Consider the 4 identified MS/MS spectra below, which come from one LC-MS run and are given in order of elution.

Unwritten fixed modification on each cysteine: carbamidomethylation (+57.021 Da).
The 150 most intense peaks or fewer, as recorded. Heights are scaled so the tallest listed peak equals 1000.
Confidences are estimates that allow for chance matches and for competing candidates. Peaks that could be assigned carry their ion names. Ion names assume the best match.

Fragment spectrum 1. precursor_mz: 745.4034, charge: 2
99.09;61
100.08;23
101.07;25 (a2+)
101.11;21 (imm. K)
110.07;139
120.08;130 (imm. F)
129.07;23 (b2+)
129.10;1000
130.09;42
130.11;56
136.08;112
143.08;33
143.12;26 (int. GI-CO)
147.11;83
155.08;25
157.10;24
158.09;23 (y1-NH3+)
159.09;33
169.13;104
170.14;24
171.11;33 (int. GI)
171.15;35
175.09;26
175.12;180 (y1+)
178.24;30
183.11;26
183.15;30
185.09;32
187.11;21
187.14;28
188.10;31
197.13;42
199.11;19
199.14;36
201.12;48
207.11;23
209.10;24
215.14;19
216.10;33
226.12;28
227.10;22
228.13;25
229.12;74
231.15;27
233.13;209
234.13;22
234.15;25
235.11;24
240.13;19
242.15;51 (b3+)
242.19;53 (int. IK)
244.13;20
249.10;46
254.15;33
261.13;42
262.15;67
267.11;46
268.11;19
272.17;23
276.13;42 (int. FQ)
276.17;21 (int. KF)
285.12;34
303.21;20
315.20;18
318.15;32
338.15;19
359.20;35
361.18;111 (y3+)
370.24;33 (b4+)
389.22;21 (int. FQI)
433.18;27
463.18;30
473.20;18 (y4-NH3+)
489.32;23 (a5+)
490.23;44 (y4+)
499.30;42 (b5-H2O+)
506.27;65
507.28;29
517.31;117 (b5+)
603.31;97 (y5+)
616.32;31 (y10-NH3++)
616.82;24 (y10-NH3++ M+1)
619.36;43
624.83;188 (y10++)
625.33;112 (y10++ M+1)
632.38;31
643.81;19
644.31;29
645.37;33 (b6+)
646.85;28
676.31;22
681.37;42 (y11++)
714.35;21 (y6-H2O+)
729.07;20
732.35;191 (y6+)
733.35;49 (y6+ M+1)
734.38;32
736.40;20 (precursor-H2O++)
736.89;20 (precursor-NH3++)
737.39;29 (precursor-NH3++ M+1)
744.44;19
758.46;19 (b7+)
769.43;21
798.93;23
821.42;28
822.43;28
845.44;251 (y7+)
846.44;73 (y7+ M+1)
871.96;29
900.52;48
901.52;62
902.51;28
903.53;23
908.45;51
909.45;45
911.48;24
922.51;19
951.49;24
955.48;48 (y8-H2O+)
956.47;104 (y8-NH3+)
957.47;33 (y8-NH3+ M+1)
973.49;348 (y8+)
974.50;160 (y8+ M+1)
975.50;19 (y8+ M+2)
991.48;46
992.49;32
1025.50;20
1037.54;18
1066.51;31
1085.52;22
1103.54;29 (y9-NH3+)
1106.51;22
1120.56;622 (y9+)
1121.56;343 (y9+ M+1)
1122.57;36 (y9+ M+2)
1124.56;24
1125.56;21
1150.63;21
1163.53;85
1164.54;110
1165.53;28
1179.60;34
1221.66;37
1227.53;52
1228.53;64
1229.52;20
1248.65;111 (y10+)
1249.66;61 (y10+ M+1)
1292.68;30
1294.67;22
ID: AGIKFQIEIEGER
Reliability: 99%
Measured neutral mass: 1488.792 Da

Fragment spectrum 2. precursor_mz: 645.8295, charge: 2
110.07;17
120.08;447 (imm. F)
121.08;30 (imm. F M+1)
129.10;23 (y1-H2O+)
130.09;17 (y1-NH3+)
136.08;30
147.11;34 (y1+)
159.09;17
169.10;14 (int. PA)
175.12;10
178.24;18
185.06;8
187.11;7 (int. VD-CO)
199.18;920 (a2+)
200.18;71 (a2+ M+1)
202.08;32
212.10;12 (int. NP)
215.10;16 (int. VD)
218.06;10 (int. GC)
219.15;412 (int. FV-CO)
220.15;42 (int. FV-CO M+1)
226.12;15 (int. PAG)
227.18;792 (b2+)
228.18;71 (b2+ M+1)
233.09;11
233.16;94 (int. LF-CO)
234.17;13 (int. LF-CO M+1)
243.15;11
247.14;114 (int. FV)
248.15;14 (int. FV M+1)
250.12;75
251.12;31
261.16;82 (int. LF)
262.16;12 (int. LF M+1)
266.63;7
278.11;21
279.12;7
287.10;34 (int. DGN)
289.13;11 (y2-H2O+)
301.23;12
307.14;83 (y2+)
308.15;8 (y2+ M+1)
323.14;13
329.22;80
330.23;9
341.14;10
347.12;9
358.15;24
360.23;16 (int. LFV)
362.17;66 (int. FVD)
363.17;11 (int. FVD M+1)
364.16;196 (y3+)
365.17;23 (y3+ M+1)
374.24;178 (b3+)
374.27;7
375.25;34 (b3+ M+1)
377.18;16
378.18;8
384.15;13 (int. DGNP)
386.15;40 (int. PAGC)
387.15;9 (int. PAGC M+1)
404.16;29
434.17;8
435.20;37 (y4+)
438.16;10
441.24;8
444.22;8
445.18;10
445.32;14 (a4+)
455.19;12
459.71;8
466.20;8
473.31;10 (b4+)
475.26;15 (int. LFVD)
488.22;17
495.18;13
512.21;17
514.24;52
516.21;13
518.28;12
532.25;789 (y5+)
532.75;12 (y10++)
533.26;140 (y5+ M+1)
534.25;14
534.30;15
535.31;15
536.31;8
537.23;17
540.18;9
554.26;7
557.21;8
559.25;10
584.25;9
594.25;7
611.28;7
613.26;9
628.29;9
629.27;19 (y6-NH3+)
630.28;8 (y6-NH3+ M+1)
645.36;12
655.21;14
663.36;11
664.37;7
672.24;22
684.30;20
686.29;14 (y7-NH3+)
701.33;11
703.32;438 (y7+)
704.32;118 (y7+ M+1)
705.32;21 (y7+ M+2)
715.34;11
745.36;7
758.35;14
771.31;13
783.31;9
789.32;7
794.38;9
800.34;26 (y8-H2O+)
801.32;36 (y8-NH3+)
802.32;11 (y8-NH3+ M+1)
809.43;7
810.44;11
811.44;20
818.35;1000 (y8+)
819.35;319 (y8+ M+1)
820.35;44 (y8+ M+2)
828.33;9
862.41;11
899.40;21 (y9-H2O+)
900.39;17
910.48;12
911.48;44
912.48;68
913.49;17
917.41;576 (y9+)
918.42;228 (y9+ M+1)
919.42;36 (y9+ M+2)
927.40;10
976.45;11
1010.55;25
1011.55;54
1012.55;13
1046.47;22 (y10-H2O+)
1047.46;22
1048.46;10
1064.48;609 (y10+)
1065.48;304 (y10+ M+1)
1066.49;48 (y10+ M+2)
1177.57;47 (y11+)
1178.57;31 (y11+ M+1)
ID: LLFVDGNPAGCK
Reliability: 99%
Protein match: 4-hydroxy-tetrahydrodipicolinate synthase (dapA, A0A2M8M7C7) | Location: 246-257 | Organism: Prevotella intermedia | Measured neutral mass: 1289.644 Da

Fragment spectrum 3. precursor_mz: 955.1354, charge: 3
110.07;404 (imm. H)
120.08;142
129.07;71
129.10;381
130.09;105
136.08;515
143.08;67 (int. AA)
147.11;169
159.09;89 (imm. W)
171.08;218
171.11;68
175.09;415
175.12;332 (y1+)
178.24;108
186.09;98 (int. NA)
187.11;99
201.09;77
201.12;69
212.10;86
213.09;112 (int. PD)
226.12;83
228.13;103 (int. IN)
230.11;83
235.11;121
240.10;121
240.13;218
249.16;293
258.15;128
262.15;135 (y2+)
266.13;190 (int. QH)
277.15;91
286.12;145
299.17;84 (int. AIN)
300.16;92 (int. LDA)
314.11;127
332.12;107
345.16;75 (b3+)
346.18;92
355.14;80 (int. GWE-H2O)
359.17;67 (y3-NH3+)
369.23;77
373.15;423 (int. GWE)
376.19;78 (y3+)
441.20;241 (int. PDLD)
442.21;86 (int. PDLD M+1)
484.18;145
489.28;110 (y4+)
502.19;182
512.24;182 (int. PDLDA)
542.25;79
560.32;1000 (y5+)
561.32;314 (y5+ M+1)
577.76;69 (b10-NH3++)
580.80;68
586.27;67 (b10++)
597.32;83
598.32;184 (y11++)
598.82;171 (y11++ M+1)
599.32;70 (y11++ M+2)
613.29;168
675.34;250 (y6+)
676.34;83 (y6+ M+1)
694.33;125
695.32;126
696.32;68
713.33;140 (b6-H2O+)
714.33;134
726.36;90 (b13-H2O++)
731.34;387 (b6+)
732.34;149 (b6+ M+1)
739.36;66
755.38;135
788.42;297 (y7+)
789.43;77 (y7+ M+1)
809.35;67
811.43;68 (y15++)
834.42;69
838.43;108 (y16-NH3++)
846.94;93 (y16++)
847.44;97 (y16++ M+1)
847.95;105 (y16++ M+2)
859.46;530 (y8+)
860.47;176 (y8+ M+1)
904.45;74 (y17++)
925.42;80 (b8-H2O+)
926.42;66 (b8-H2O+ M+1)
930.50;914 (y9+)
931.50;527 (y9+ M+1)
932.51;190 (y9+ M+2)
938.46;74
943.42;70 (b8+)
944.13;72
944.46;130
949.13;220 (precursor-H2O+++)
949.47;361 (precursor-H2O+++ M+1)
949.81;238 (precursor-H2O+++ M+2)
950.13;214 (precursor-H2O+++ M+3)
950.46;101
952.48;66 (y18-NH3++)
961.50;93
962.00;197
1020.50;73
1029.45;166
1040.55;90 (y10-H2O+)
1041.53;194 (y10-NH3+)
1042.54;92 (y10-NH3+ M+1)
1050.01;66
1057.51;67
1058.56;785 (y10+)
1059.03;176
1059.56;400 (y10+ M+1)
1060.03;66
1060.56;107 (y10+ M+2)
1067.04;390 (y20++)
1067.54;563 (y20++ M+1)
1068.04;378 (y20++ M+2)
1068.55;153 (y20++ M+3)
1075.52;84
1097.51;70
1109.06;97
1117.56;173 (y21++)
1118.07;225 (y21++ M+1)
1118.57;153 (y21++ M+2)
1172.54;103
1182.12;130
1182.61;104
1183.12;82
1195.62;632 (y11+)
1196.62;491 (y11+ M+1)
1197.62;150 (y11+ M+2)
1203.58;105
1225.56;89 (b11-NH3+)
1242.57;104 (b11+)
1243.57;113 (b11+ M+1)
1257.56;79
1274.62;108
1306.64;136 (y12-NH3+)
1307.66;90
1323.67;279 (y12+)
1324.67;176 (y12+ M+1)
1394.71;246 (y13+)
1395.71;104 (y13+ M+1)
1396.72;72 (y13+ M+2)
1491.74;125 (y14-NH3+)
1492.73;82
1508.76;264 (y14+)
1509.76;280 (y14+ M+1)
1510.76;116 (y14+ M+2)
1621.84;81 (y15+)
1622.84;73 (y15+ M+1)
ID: TGWERTPDLDAINAQHQAALDALNSR
Reliability: 90%
Protein match: Cell envelope biogenesis protein OmpA (CTM46_03910, A0A2D3LJ78) | Location: 219-244 | Organism: Prevotella intermedia | Measured neutral mass: 2862.384 Da

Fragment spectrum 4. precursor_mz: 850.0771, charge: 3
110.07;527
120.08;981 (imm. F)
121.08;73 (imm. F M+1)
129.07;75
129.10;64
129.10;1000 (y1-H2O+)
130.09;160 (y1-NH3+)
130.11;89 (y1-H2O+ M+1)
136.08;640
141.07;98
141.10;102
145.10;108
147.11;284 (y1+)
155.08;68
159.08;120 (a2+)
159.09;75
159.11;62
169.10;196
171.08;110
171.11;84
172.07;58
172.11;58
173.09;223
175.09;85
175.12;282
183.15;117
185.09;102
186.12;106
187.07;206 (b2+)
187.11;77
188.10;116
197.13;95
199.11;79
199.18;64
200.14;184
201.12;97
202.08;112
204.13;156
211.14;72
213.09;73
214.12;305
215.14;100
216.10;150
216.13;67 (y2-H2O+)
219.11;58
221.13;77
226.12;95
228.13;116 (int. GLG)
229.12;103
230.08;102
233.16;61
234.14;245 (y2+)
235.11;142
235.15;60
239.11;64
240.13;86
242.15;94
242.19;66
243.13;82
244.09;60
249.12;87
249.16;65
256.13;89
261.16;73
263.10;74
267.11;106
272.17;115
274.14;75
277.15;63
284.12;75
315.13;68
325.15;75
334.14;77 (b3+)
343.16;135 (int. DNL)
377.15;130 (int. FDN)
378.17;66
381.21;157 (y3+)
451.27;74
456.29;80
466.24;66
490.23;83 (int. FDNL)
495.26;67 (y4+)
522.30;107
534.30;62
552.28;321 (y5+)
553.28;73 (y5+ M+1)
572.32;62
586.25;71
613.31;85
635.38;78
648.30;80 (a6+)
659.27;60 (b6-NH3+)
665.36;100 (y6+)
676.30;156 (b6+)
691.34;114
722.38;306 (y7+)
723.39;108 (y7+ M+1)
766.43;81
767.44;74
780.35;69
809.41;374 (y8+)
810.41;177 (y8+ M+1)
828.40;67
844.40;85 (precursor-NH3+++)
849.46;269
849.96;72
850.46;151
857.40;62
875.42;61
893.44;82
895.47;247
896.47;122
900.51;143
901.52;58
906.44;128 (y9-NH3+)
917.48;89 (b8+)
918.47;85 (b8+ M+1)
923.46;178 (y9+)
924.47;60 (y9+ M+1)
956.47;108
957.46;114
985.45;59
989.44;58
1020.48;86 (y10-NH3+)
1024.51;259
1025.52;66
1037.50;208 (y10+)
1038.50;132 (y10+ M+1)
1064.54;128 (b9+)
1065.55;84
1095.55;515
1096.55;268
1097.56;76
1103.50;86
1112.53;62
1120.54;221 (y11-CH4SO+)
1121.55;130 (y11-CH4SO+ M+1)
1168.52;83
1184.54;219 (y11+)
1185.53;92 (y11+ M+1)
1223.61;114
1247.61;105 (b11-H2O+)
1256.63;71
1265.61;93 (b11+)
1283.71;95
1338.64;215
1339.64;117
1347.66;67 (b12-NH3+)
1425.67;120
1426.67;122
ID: ADFDNLKLFNSVM(ox)NNSGLGNFSK
Reliability: 99%
Measured neutral mass: 2547.209 Da
Probable co-eluting peptide: TATSDQAEEMLAYIR/2 at m/z 849.90, with b2+ 173.09, y1+ 175.12, b3+ 274.14, y3+ 451.27, y4+ 522.30, y6+ 766.43, y7+ 895.47, y8+ 1024.51, y9+ 1095.55, y10+ 1223.61, y11+ 1338.64, y12+ 1425.67

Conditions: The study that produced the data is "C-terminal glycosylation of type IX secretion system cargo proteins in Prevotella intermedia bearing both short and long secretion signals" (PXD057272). The sample originates from Prevotella intermedia ATCC 25611 = DSM 20706. The study characterises C-terminal glycosylation and signal cleavage of type IX secretion system cargo proteins in Prevotella intermedia, which carry short or long C-terminal signal domains. Membrane and outer membrane vesicle fractions were partially deglycosylated, separated by SDS-PAGE into gel segments and analysed by LC-MS/MS; culture fluid proteins below 10 kDa were analysed to locate cleavage sites. Conditions of this sample: strain: ATCC 25611; medium: brain-heart infusion and tryptic soy broth with hemin, vitamin K and cysteine; time: 24 h growth. The proteins had been digested by trypsin. Instrument | Orbitrap Fusion Lumos.